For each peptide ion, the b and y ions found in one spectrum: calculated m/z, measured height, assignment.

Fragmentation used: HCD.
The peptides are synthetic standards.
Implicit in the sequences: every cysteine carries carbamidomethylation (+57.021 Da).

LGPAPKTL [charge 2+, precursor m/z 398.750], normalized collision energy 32
132.102=13% <y1>
171.113=17% <b2>
229.652=2% <y4^2>
233.150=9% <y2>
265.171=4% <y5^2>
268.166=5% <b3>
313.697=45% <y6^2>
333.203=1% <b7^2>
342.208=5% <y7^2>
361.245=16% <y3>
458.297=100% <y4>
529.334=33% <y5>
626.387=11% <y6>
665.398=5% <b7>
683.409=24% <y7>

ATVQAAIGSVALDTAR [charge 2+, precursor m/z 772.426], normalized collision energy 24
173.092=3% <b2>
175.119=2% <y1>
246.156=1% <y2>
272.160=2% <b3>
347.204=5% <y3>
400.219=9% <b4>
462.231=9% <y4>
471.256=14% <b5>
542.293=24% <b6>
575.315=8% <y5>
636.849=8% <y13^2>
646.352=20% <y6>
655.377=15% <b7>
686.383=3% <y14^2>
712.399=5% <b8>
745.420=9% <y7>
799.431=2% <b9>
832.452=19% <y8>
889.474=100% <y9>
898.499=1% <b10>
969.536=2% <b11>
1002.558=41% <y10>
1073.595=37% <y11>
1144.632=24% <y12>
1272.691=6% <y13>

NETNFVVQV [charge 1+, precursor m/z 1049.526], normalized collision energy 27
244.093=20% <b2>
246.145=14% <y2>
345.140=12% <b3>
345.213=12% <y3>
444.282=7% <y4>
459.183=17% <b4>
606.252=100% <b5>
705.320=89% <b6>
804.389=59% <b7>
932.447=18% <b8>

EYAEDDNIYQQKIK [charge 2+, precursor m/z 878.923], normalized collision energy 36
147.113=38% <y1>
260.197=35% <y2>
293.113=81% <b2>
364.150=25% <b3>
388.292=47% <y3>
493.193=2% <b4>
516.350=41% <y4>
517.803=2% <y8^2>
575.317=4% <y9^2>
608.220=3% <b5>
632.830=7% <y10^2>
644.409=31% <y5>
697.352=2% <y11^2>
723.247=2% <b6>
732.870=4% <y12^2>
807.472=100% <y6>
814.402=1% <y13^2>
837.290=2% <b7>
920.556=21% <y7>
950.374=6% <b8>
1034.599=25% <y8>
1149.626=18% <y9>
1264.653=29% <y10>
1393.696=15% <y11>
1464.733=15% <y12>

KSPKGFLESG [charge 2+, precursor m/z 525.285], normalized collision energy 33
163.071=100% <y2>
216.134=26% <b2>
292.114=6% <y3>
313.187=13% <b3>
379.732=4% <b7^2>
405.198=2% <y4>
417.721=4% <y8^2>
441.282=9% <b4>
444.253=9% <b8^2>
487.769=6% <b9^2>
498.303=4% <b5>
645.372=13% <b6>
737.383=13% <y7>
758.456=21% <b7>
834.436=74% <y8>
887.499=32% <b8>
921.468=40% <y9>

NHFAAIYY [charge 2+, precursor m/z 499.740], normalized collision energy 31
182.081=58% <y1>
252.109=39% <b2>
345.145=27% <y2>
399.178=27% <b3>
470.215=28% <b4>
541.252=100% <b5>
654.336=51% <b6>
817.399=5% <b7>

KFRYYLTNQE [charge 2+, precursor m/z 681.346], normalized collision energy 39
148.060=67% <y1>
276.119=44% <y2>
276.171=8% <b2>
379.703=33% <b5^2>
390.162=13% <y3>
432.272=87% <b3>
436.245=31% <b6^2>
486.769=21% <b7^2>
543.790=21% <b8^2>
595.335=46% <b4>
758.398=100% <b5>
871.482=72% <b6>
972.530=33% <b7>
1086.573=85% <b8>
1233.590=8% <y9>

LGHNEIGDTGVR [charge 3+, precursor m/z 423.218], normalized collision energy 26
171.113=2% <b2>
175.119=9% <y1>
216.632=6% <y4^2>
274.145=1% <y5^2>
274.187=6% <y2>
276.132=12% <b5^2>
308.172=7% <b3>
331.209=39% <y3>
332.674=3% <b6^2>
418.698=4% <b8^2>
422.215=7% <b4>
432.257=66% <y4>
469.222=1% <b9^2>
547.283=25% <y5>
551.257=64% <b5>
577.781=5% <y11^2>
604.305=100% <y6>
664.341=7% <b6>
717.389=3% <y7>
721.363=3% <b7>
836.390=3% <b8>
960.474=1% <y9>

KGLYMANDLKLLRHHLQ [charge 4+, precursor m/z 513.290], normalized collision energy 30
147.076=94% <y1>
186.124=6% <b2>
260.160=34% <y2>
299.208=14% <b3>
386.580=54% <y9^3>
397.219=17% <y3>
402.235=6% <y6^2>
424.923=9% <y10^3>
458.777=31% <y7^2>
462.271=100% <b4>
462.937=14% <y11^3>
486.616=14% <y12^3>
522.825=66% <y8^2>
530.296=11% <y13^3>
534.278=14% <y4>
551.980=9% <b14^3>
579.367=49% <y9^2>
584.651=34% <y14^3>
593.312=71% <b5>
597.666=54% <b15^3>
622.345=6% <y15^3>
624.344=3% <b11^2>
635.361=46% <b16^3>
636.880=57% <y10^2>
641.352=43% <y16^3>
664.349=29% <b6>
690.379=9% <y5>
693.902=94% <y11^2>
729.420=91% <y12^2>
778.392=3% <b7>
794.941=49% <y13^2>
803.464=17% <y6>
827.466=6% <b14^2>
876.472=34% <y14^2>
893.419=29% <b8>
895.996=6% <b15^2>
916.548=11% <y7>

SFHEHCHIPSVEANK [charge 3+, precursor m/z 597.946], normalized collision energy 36
147.113=12% <y1>
235.108=3% <b2>
261.156=16% <y2>
332.193=29% <y3>
372.167=19% <b3>
372.698=19% <y7^2>
399.653=3% <b6^2>
461.235=18% <y4>
468.182=43% <b7^2>
501.209=16% <b4>
524.725=6% <b8^2>
560.304=13% <y5>
616.767=2% <b10^2>
638.268=16% <b5>
646.314=1% <y11^2>
647.336=25% <y6>
730.822=2% <b12^2>
744.389=100% <y7>
798.299=37% <b6>
857.473=5% <y8>
935.358=39% <b7>
1048.442=12% <b8>

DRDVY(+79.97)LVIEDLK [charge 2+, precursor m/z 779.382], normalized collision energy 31
147.113=80% <y1>
260.197=96% <y2>
375.224=15% <y3>
387.162=10% <b3>
504.266=29% <y4>
721.868=33% <y11^2>
729.260=11% <b5>
842.344=11% <b6>
941.413=70% <b7>
1054.497=33% <b8>
1072.533=10% <y8>
1183.539=26% <b9>
1298.566=100% <b10>

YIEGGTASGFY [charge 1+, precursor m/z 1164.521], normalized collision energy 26
182.081=2% <y1>
277.155=20% <b2>
329.150=16% <y2>
386.171=9% <y3>
406.197=21% <b3>
463.219=11% <b4>
473.203=32% <y4>
520.240=16% <b5>
544.240=30% <y5>
621.288=62% <b6>
645.288=36% <y6>
692.325=89% <b7>
702.309=26% <y7>
759.331=80% <y8>
779.357=73% <b8>
836.378=60% <b9>
888.373=88% <y9>
983.447=100% <b10>
1001.457=9% <y10>

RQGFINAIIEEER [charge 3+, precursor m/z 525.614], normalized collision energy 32
175.119=8% <y1>
245.132=1% <b4^2>
301.674=2% <b5^2>
304.162=14% <y2>
338.169=5% <y5^2>
342.188=3% <b3>
358.696=5% <b6^2>
394.214=16% <b7^2>
394.711=6% <y6^2>
433.204=15% <y3>
489.257=24% <b4>
562.247=42% <y4>
602.341=17% <b5>
675.331=100% <y5>
716.384=29% <b6>
787.421=48% <b7>
788.415=35% <y6>
859.452=7% <y7>
900.505=12% <b8>
973.495=3% <y8>

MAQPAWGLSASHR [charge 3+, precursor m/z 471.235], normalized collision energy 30
175.119=26% <y1>
203.085=25% <b2>
235.627=4% <y4^2>
279.143=16% <y5^2>
312.178=7% <y2>
331.143=20% <b3>
335.685=4% <y6^2>
364.196=8% <y7^2>
399.210=28% <y3>
457.236=21% <y8^2>
470.247=35% <y4>
492.754=10% <y9^2>
499.233=5% <b5>
541.281=77% <y10^2>
557.279=100% <y5>
640.828=1% <y12^2>
670.363=23% <y6>
685.313=2% <b6>
727.385=77% <y7>
742.334=14% <b7>
913.464=44% <y8>
984.501=20% <y9>
1081.554=14% <y10>